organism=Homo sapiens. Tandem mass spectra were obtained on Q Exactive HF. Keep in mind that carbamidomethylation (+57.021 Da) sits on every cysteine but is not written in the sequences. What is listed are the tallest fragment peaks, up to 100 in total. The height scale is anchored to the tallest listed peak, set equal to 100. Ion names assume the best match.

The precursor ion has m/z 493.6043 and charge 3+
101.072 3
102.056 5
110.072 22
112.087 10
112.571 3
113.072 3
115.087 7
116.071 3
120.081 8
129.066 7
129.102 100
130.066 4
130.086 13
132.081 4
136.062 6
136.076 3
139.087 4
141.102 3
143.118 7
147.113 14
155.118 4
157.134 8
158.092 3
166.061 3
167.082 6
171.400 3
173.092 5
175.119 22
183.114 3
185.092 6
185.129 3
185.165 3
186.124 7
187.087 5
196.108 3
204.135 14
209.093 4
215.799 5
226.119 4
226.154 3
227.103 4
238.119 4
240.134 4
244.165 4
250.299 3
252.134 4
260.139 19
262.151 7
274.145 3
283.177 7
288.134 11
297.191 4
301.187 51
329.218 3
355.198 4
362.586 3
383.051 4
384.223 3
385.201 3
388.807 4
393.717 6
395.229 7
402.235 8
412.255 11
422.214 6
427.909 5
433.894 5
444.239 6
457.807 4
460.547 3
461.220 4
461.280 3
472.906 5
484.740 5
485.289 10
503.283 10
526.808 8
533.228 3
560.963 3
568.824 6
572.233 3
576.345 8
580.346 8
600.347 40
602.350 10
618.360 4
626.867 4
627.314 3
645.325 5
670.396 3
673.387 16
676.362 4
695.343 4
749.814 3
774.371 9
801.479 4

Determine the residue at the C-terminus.
K = lysine.

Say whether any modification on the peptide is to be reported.
Yes. The peptide carries the following: phosphorylation on T4.

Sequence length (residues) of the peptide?
14 amino acid residues.

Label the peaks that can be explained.
ion	m/z
y1+	147.113
y2+	204.135
y3+	301.187
y4+	402.235
y5+	503.283
y6+	602.350
y7+	673.387
y8+	801.479
y10++	485.289
b3+	329.218
y1-H2O+	129.102
y1-NH3+	130.086
y2-H2O+	186.124
y3-H2O+	283.177
y4-H2O+	384.223
y11-H3PO4++	526.808
y12-H3PO4++	576.345
y13-H3PO4++	626.867
b4-H3PO4+	412.255
b6-H3PO4+	580.346
int PAK	297.191

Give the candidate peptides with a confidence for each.
  KTVT(+79.97)PAKAVTTPGK | confident